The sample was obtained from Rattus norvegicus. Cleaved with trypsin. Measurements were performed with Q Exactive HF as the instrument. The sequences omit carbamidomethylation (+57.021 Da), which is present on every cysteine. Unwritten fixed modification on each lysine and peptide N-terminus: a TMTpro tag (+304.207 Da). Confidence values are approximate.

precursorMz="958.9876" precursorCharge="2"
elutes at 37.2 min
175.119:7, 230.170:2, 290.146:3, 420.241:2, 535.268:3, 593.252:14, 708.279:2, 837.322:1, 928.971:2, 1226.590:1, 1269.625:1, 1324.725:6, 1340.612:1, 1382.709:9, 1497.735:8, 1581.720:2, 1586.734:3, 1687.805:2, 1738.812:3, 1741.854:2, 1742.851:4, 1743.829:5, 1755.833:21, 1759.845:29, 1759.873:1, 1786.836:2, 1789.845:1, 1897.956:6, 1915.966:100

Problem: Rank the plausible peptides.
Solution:
1. DDLKEDSSEDR (99%)

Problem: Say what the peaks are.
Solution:
175.119	y1
290.146	y2
420.241	b1
535.268	b2
593.252	y5
708.279	y6
837.322	y7
1269.625	y8
1324.725	b6
1382.709	y9
1497.735	y10
1742.851	b10

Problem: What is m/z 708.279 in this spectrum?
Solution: What appears at m/z 708.279 is y6, namely the last 6 residues (DSSEDR), charge 1+.

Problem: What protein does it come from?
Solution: Brevican core protein (Bcan, P55068), residues 23 to 33.

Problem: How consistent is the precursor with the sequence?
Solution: Error in ppm: -0.7 (calculated m/z 958.9883).